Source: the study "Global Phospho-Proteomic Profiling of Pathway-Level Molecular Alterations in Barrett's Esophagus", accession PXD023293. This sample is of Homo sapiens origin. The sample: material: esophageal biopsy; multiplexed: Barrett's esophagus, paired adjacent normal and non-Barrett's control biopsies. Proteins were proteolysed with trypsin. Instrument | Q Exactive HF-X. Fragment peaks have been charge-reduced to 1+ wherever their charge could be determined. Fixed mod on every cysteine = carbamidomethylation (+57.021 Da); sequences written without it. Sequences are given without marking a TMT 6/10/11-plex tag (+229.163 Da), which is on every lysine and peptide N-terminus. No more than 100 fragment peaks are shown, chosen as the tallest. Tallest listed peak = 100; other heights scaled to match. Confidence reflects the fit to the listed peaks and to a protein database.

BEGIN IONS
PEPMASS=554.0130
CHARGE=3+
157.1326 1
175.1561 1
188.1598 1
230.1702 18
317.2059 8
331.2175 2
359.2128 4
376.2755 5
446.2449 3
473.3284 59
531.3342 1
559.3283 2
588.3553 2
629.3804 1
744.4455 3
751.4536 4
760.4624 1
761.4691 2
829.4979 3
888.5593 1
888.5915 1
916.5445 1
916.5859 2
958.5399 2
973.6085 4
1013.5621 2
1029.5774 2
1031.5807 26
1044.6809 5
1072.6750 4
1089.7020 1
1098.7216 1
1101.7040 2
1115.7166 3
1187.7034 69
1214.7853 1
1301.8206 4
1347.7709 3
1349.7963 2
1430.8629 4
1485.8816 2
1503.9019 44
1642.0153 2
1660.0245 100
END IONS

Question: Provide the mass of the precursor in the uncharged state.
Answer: A neutral mass of 1659.017 Da follows from (m/z − 1.00728) × 3.

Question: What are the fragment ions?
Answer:
m/z 376.28: y1
m/z 473.33: y2
m/z 588.36: y3
m/z 744.45: y5
m/z 1101.70: y6
m/z 1214.79: y7
m/z 1301.82: y8
m/z 359.21: b1
m/z 446.24: b2
m/z 559.33: b3
m/z 916.59: b4
m/z 973.61: b5
m/z 1072.68: b6
m/z 1187.70: b7
m/z 331.22: a1
m/z 531.33: a3
m/z 888.59: a4
m/z 1044.68: a6
m/z 1660.02: p
m/z 629.38: KGVD internal
m/z 230.17: tag ion

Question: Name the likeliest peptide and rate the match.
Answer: ESLKGVDPK [99%]

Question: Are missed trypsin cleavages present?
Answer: Missed cleavage count: 1; located after K4.

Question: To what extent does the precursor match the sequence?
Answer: Calculation gives m/z 554.0131, hence an error of -0.2 ppm.

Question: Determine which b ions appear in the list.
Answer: b1, b2, b3, b4, b5, b6 and b7.

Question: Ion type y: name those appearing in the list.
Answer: y1, y2, y3, y5, y6, y7 and y8.